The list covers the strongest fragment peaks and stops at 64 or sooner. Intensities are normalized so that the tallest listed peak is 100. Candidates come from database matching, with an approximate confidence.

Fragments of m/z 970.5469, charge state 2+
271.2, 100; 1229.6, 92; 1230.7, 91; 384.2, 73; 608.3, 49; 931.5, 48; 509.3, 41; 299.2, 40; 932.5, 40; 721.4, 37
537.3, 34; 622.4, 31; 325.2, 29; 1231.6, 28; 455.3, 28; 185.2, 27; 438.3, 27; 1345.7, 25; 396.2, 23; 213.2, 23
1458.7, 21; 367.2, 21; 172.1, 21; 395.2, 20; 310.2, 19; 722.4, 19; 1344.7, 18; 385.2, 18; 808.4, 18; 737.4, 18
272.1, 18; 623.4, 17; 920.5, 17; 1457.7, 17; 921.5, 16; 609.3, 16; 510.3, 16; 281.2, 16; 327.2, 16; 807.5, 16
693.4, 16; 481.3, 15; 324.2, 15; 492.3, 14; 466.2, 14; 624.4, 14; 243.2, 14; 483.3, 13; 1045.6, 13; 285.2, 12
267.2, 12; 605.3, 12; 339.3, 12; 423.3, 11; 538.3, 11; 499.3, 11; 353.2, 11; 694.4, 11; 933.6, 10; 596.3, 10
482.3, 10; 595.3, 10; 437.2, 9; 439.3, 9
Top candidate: LVNGVLDPSNPILANIYK
Posterior probability: 99%
Explained intensity: 47% | Bond coverage: 13 of 17 | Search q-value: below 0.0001 | Protein's organism: Trichodesmium erythraeum | Residues the ladder does not order: L1-V2, P11-I12, I16-K18
Assignments: 423.3 (y3), 537.3 (y4), 608.3 (y5), 721.4 (y6), 931.5 (y8), 1045.6 (y9), 1229.6 (y11), 1344.7 (y12), 1457.7 (y13), 807.5 (y15^2+), 213.2 (b2), 327.2 (b3), 384.2 (b4), 483.3 (b5), 596.3 (b6), 808.4 (b8), 367.2 (b4-NH3), 466.2 (b5-NH3), 693.4 (b7-H2O), 185.2 (a2), 299.2 (a3), 455.3 (a5), 310.2 (y2 or b3-NH3), 385.2 (b4 M+1), 538.3 (y4 M+1), 609.3 (y5 M+1), 722.4 (y6 M+1)

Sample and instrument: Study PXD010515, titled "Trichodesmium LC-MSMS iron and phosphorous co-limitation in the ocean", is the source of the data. This one is from Trichodesmium erythraeum IMS101. Experimental condition: strain: IMS101. The digest was prepared with trypsin. Instrument used: Orbitrap Fusion. Fragment tolerance: 0.5 m/z.